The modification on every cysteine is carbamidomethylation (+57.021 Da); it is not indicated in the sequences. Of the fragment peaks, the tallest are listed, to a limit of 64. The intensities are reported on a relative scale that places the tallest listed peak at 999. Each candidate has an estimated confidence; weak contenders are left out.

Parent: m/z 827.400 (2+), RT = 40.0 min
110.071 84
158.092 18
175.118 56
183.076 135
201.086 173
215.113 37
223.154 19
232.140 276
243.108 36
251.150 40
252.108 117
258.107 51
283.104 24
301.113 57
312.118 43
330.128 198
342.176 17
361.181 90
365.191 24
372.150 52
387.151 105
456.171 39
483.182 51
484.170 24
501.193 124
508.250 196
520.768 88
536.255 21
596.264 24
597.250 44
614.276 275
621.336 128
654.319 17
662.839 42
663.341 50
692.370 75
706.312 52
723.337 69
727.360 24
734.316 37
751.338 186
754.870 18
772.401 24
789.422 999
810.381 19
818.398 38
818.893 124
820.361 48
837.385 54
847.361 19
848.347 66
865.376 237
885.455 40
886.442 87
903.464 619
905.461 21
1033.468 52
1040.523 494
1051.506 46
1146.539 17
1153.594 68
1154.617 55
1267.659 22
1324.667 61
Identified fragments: Imm-H (110.071); y1-NH3+ (158.092); y1+ (175.118); b2-H2O+ (183.076); b2+ (201.086); y2-NH3+ (215.113); internal LH-CO (223.154); y2+ (232.140); internal LH (251.150); internal HN (252.108); internal AEG (258.107); internal EGN-H2O (283.104); internal EGN (301.113); b3-H2O+ (312.118); b3+ (330.128); y3+ (361.181); internal NLH (365.191); internal AEGN (372.150); b4+ (387.151); b5-H2O+ (483.182); b5-NH3+ (484.170); b5+ (501.193); y4+ (508.250); y9++ (520.768); b6-H2O+ (596.264); b6-NH3+ (597.250); b6+ (614.276); y5+ (621.336); y12-NH3++ (654.319); y12++ (662.839); y12++ M+1 (663.341); y6+ (692.370); a7+ (723.337); y13++ (727.360); b7-NH3+ (734.316); b7+ (751.338); y7-NH3+ (772.401); y7+ (789.422); precursor-H2O++ (818.398); precursor-NH3++ (818.893); a8+ (837.385); b8-H2O+ (847.361); b8-NH3+ (848.347); b8+ (865.376); y8-H2O+ (885.455); y8-NH3+ (886.442); y8+ (903.464); b10+ (1033.468); y9+ (1040.523); b11+ (1146.539); y11+ (1267.659); y12+ (1324.667)
Putative peptide: (ac)-SAEGNLHNPALFEGR - 99%
Mods: acetylation on the N-terminus | Formula: C71H108N22O24 | Monoisotopic mass: 1652.7907 Da | Matched intensity: 93% | Residues the ladder does not order: S1-A2

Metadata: Source species: Homo sapiens. Ions fragmented via HCD.